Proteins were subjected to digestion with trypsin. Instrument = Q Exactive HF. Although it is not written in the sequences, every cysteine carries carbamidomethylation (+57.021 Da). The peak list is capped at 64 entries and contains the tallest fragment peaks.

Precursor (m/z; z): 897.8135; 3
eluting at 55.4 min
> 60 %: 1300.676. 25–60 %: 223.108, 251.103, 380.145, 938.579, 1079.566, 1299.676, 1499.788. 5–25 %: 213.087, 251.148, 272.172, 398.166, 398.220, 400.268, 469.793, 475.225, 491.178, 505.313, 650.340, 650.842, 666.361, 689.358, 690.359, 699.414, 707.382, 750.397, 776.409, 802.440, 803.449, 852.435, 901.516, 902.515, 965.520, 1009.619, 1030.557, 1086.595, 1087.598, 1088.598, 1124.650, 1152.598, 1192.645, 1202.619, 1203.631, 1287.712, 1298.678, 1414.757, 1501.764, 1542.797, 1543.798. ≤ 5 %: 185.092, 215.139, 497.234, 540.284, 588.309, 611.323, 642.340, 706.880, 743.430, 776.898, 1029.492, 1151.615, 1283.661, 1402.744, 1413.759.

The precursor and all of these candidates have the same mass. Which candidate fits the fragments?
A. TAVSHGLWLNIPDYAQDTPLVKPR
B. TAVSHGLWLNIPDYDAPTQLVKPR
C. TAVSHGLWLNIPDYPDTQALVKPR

B, TAVSHGLWLNIPDYDAPTQLVKPR. The b and y ions that match come to 13 for A, 17 for B and 13 for C.

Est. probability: 0.99
Interpreted peaks:
  272.172 y2
  400.268 y3
  938.579 y8
  469.793 y8++
  1009.619 y9
  505.313 y9++
  1124.650 y10
  1287.712 y11
  1402.744 y12
  1499.788 y13
  750.397 y13++
  666.361 b7
  852.435 b8
  965.520 b9
  1079.566 b10
  540.284 b10++
  1192.645 b11
  588.309 b11-NH3++
  491.178 internal-PDYD